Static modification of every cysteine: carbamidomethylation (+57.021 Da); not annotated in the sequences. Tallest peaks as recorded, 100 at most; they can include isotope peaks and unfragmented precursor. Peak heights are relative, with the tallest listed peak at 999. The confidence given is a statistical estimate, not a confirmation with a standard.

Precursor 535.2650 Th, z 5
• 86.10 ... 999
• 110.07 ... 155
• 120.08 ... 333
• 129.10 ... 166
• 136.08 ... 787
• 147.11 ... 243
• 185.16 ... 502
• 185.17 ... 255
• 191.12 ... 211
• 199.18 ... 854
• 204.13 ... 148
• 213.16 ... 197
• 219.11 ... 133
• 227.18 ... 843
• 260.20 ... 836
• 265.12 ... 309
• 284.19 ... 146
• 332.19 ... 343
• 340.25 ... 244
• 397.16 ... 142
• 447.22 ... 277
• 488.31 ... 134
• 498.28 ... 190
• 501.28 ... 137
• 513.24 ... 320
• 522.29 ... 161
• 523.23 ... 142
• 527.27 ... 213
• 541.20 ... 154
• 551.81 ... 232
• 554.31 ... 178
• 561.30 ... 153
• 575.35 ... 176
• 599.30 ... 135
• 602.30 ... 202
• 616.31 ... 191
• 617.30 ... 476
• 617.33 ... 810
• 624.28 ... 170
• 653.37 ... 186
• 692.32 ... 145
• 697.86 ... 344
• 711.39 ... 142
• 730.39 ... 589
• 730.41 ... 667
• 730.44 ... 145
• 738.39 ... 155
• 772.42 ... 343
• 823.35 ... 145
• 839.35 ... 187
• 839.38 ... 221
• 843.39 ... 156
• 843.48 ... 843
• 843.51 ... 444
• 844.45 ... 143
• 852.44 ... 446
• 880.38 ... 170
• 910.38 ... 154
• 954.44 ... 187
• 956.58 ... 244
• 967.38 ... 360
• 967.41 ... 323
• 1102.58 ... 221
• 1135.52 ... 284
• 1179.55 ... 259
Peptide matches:
- LVSGMQHPGSAGGVYETTQHFIDIK | highly likely
Modifications: none
Molecular formula: C118H182N32O37S
Monoisotopic mass: 2671.3064 Da
Error: -6.7 ppm
Species: Homo sapiens
Order not shown by the fragments: L1-Q6, H7-G13, Y15-E16, T18-F21, I22-D23
Marked peaks:
y1 147.11
y2 260.20
y4 488.31
y8(2+) 501.28
y9 1102.58
y11(2+) 697.86
b6 616.31
b13 1179.55
y1-H2O 129.10
y12-H2O(2+) 738.39
internal MQH 397.16
Imm-L/I 86.10
Imm-H 110.07
Imm-F 120.08
Imm-Y 136.08

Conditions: Organism(s): Homo sapiens. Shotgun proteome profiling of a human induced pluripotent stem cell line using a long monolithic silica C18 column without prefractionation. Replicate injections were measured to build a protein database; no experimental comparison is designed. Tryptic peptides from 4 µg cell lysate, injected onto 2 m monolithic silica C18 capillary column (100 µm i.d.), 8 h gradient at 500 nL/min, TripleTOF 5600. Experimental condition: material: induced pluripotent stem cells; strain: 32R1-P32. Digested with trypsin. Note that the instrument was TripleTOF 5600.